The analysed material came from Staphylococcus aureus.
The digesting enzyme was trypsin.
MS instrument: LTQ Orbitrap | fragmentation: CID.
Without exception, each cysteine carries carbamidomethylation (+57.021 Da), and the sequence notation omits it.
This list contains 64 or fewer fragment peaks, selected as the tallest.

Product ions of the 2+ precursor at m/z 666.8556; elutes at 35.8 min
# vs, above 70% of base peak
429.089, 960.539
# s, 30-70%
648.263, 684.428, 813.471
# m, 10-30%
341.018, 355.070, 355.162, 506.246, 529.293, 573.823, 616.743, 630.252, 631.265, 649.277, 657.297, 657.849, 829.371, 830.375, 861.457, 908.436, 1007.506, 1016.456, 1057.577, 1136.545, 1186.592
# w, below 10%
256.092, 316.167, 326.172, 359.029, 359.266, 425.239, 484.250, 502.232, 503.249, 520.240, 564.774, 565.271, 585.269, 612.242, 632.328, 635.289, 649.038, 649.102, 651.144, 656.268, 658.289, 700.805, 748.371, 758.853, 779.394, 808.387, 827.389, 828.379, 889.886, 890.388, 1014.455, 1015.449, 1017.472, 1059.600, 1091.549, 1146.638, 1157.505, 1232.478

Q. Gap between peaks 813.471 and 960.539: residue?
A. They sit 147.068 apart, and that matches phenylalanine (F) (residue mass 147.068).

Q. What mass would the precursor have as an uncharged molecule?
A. 1331.697 Da, from (m/z − 1.00728) × 2.

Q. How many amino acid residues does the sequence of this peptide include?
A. Residues: 12.

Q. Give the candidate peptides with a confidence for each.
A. GESVFEPEVLVK, 99%

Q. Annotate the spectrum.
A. b3-H2O+ = 256.092; internal PEV = 326.172; b4-H2O+ = 355.162; y3+ = 359.266; b5-H2O+ = 502.232; b5+ = 520.240; y10++ = 573.823; b6-H2O+ = 631.265; b6+ = 649.277; precursor-H2O++ = 657.849; y6+ = 684.428; y7+ = 813.471; y8+ = 960.539; y9+ = 1059.600; y10+ = 1146.638; b11+ = 1186.592

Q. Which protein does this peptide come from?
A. Response regulator protein VraR (vraR, Q7A2Q1), residues 122 to 133.

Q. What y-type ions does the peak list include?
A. y3, y6, y7, y8, y9 and y10.

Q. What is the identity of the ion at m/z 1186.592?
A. The peak at m/z 1186.592 is b11+: the first 11 residues (GESVFEPEVLV), charge 1+.

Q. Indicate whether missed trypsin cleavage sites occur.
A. No site was missed.